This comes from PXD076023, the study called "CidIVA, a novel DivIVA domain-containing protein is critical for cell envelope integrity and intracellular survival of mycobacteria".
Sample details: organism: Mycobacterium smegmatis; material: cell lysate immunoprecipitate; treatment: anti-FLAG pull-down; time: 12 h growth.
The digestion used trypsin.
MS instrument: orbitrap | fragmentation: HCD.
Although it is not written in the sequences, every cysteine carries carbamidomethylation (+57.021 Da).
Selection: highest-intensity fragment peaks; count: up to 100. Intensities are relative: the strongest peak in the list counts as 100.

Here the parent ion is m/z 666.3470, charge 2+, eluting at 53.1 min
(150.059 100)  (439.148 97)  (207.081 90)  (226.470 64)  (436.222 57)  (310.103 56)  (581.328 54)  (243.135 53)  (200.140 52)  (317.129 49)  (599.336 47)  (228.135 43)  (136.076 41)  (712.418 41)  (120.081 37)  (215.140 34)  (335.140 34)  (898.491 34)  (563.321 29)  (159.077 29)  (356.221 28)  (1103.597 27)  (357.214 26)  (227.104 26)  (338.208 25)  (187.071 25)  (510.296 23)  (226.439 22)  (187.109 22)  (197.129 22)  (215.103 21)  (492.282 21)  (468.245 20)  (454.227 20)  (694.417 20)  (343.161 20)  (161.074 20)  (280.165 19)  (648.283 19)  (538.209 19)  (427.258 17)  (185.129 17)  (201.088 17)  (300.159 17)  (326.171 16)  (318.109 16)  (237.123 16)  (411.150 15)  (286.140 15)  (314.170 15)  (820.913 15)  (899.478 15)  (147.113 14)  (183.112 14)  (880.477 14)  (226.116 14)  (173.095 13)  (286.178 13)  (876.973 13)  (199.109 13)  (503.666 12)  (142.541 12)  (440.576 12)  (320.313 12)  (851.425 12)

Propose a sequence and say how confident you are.
ELLATALADVQGM, 0.99

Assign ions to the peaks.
[(150.06, "y1"), (207.08, "y2"), (581.33, "b6-H2O"), (243.14, "b2"), (317.13, "y3-H2O"), (599.34, "b6"), (712.42, "b7"), (215.14, "a2"), (335.14, "y3"), (898.49, "b9"), (356.22, "b3"), (357.21, "int(LATA)"), (338.21, "b3-H2O"), (510.30, "b5-H2O"), (694.42, "b7-H2O"), (343.16, "int(DVQ)"), (427.26, "b4"), (300.16, "int(LAD)"), (318.11, "y3-NH3"), (286.14, "int(ADV)"), (880.48, "b9-H2O"), (286.18, "int(LAT)")]

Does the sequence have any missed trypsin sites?
No, none.